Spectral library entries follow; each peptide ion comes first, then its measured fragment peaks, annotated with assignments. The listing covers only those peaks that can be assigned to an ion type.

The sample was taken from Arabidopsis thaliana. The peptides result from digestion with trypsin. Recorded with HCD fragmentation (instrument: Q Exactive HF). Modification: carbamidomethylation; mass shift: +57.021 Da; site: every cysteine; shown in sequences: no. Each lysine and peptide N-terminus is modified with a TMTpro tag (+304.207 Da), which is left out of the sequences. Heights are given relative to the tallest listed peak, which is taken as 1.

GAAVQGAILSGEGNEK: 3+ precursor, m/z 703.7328
101.072 -> 0.23 <immonium Q>
102.056 -> 0.10 <immonium E>
158.093 -> 0.09 <int QG-CO>
186.088 -> 0.27 <int QG>
187.072 -> 0.10 <int GE>
201.124 -> 0.08 <int LS>
228.135 -> 0.11 <int VQ>
257.125 -> 0.09 <int QGA>
285.156 -> 0.06 <int VQG>
305.214 -> 0.34 <tag ion>
362.236 -> 0.06 <b1>
433.274 -> 0.20 <b2>
451.320 -> 0.91 <y1>
504.311 -> 1.00 <b3>
562.352 -> 0.40 <y2-H2O>
575.385 -> 0.09 <a4>
580.362 -> 0.25 <y2>
603.379 -> 0.95 <b4>
694.406 -> 0.14 <y3>
731.438 -> 0.27 <b5>
734.407 -> 0.06 <y4-NH3>
751.427 -> 0.36 <y4>
788.459 -> 0.35 <b6>
831.502 -> 0.14 <a7>
859.496 -> 0.97 <b7>
880.468 -> 0.08 <y5>
937.492 -> 0.21 <y6>
972.580 -> 0.18 <b8>
1007.498 -> 0.05 <y7-NH3>
1024.523 -> 0.23 <y7>
1137.608 -> 0.07 <y8>
Confidence: 99%